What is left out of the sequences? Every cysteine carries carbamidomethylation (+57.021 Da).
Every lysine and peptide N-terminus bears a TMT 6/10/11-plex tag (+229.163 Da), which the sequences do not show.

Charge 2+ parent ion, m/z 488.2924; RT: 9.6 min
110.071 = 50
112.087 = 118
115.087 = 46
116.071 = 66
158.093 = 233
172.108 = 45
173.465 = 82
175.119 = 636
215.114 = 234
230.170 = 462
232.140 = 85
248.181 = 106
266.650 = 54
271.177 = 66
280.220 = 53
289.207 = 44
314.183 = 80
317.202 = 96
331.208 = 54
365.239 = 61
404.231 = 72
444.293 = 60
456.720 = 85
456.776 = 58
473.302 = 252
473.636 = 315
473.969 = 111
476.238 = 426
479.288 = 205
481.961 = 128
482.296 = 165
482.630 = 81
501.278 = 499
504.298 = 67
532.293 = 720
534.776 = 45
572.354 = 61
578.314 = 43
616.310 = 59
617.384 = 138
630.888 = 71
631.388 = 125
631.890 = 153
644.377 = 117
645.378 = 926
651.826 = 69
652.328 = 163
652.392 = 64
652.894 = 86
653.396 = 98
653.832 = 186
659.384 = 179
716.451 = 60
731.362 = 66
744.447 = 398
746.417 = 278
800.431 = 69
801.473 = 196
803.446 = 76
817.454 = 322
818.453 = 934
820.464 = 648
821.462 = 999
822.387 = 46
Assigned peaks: 175.119 [y1 +R] | 232.140 [y2 +G] | 331.208 [y3 +V] | 444.293 [y4 +L] | 572.354 [y5 +Q] | 659.384 [y6 +S] | 317.202 [b1 +S] | 404.231 [b2 +S] | 532.293 [b3 +Q] | 645.378 [b4 +L] | 744.447 [b5 +V] | 801.473 [b6 +G] | 158.093 [y1-NH3] | 215.114 [y2-NH3] | 314.183 [y3-NH3] | 289.207 [a1] | 504.298 [a3] | 617.384 [a4] | 716.451 [a5] | 479.288 [precursor-H2O++] | 112.087 [immonium R-NH3] | 230.170 [tag ion]
Candidate: SSQLVGR (confident, 99%)
PTMs: only the fixed ones
Matched intensity: 41%
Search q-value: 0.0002
Source protein: Putative autophagy protein (CTHT_0002060, G0RZ84)
Species: Chaetomium thermophilum
Observed mass: 974.570 Da

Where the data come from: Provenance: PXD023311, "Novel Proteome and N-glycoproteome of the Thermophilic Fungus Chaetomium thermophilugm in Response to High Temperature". Species: Thermochaetoides thermophila. Experimental condition: strain: CGMCC 3.17990; material: mycelium; medium: CCM medium; time: 3 days growth; temperature: 30, 50 and 55 °C mixed in one TMT set; fraction: 15. Protease used: trypsin. Spectra were acquired by HCD fragmentation; the instrument was Q Exactive Plus.